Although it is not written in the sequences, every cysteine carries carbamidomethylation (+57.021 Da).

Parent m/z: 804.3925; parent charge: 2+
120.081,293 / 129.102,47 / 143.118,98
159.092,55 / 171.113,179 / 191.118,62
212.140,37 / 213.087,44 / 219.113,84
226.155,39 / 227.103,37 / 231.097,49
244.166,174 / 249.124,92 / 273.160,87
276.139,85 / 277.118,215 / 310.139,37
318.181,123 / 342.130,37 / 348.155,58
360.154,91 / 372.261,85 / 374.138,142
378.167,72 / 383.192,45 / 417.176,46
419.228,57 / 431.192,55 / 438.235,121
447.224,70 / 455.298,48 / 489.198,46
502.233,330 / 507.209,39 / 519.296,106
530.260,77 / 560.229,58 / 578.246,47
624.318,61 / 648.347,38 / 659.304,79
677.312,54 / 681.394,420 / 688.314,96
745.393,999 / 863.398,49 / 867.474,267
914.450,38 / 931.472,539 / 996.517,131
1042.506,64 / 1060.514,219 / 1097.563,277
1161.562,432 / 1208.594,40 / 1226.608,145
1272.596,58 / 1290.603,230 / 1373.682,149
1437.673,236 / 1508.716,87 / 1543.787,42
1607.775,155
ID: VAFETEWPEM[Oxidation]KPK, confident, 99%
Elemental formula: C74H110N16O22S
Calculated monoisotopic mass: 1606.7701 Da
Precursor mass error: +0.2 ppm
Share of listed intensity explained: 90%
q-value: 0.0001
Order not fixed by the main ion series: P8-E9, P12-K13
Annotation: 745.393 = y6+; 931.472 = y7+; 1161.562 = y9+; 681.394 = y6-CH4SO+; 502.233 = int(PEM[Oxidation]K); 120.081 = Imm-F; 1097.563 = y9-CH4SO+; 867.474 = y7-CH4SO+; 1437.673 = y11+; 1290.603 = y10+; 1060.514 = y8+; 277.118 = int(FE); 171.113 = b2+; 244.166 = y2+; 1607.775 = precursor+; 1373.682 = y11-CH4SO+; 1226.608 = y10-CH4SO+; 374.138 = int(PEM[Oxidation]); 996.517 = y8-CH4SO+; 318.181 = b3+; 519.296 = y4+; 143.118 = a2+; 249.124 = int(FE-CO); 360.154 = int(FET-H2O); 1508.716 = y12+; 372.261 = y3+; 276.139 = int(M[Oxidation]K); 219.113 = int(AF); 659.304 = b6-H2O+; 530.260 = b5-H2O+; 378.167 = int(FET); 447.224 = b4+; 1042.506 = y8-H2O+; 191.118 = int(AF-CO); 1272.596 = y10-H2O+; 348.155 = int(AFE); 419.228 = a4+; 159.092 = Imm-W; 677.312 = b6+; 231.097 = int(ET); 863.398 = b7+; 455.298 = y4-CH4SO+; 129.102 = y1-H2O+; 417.176 = int(TEW); 213.087 = int(ET-H2O); 226.155 = y2-H2O+; 507.209 = int(FETE); 914.450 = y7-NH3+; 227.103 = int(PE)

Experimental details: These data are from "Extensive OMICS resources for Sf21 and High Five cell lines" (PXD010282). The study covers Spodoptera frugiperda and Trichoplusia ni. The sample: strain: High Five; material: cells; extract: tryptic peptides, high pH reversed-phase prefractionated; method: MaxQuant Andromeda peak list, HCD FTMS. Protein cleavage by trypsin. Fragments with a clear isotope pattern were recalculated as singly charged ions.